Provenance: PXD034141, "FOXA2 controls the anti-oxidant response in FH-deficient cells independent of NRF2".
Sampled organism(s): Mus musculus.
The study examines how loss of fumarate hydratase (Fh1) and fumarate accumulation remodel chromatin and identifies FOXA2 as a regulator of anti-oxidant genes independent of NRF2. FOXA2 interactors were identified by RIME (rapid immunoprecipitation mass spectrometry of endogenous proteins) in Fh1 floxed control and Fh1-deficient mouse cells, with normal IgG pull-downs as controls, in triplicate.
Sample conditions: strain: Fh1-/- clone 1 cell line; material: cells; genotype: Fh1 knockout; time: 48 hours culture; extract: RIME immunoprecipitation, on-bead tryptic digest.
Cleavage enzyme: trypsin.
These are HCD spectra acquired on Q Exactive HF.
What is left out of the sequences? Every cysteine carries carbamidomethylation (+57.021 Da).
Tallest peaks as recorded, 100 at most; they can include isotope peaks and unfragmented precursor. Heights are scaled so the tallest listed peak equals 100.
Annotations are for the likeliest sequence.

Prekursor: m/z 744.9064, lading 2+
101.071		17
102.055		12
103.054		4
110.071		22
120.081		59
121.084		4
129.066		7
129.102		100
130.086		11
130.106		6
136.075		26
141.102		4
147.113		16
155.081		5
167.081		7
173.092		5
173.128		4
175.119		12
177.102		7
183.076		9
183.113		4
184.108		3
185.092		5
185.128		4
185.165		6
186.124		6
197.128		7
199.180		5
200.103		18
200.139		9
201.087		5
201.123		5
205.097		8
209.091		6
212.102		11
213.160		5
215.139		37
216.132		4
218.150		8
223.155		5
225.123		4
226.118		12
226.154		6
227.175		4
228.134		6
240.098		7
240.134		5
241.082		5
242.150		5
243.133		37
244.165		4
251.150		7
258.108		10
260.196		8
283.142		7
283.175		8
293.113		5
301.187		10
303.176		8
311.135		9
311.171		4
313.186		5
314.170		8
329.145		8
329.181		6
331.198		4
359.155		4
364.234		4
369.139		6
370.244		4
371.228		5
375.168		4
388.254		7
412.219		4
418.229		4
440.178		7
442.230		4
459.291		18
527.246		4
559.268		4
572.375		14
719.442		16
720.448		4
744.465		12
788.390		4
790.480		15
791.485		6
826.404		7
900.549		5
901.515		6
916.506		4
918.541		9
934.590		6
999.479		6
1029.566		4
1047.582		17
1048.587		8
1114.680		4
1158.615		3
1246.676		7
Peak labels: 101.071: immonium Q | 102.055: immonium E | 120.081: immonium F | 121.084: immonium F iso1 | 129.102: y1-H2O | 130.086: y1-NH3 | 130.106: y1-H2O iso1 | 147.113: y1 | 215.139: a2 | 225.123: b2-H2O | 243.133: b2 | 260.196: y2 | 311.135: int. EAQ-H2O | 313.186: int. LAQ | 314.170: b3 | 329.145: int. EAQ | 370.244: y3-H2O | 371.228: y3-NH3 | 388.254: y3 | 442.230: b4 | 459.291: y4 | 572.375: y5 | 719.442: y6 | 720.448: y6 iso1 | 790.480: y7 | 791.485: y7 iso1 | 901.515: y8-NH3 | 918.541: y8 | 1029.566: y9-H2O | 1047.582: y9 | 1048.587: y9 iso1 | 1158.615: y10-NH3 | 1246.676: y11
Suggested sequence: LEAQEQAFLAQLK
Match confidence: high, 99%
Molecular formula: C67H109N17O21 | Theoretical neutral mass: 1487.7984 Da | Error: -0.1 ppm | Backbone bonds with an ion: 11 of 12 | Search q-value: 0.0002 | Species: Mus musculus | Measured neutral mass: 1487.798 Da | Residues whose order the peaks leave open: L1-E2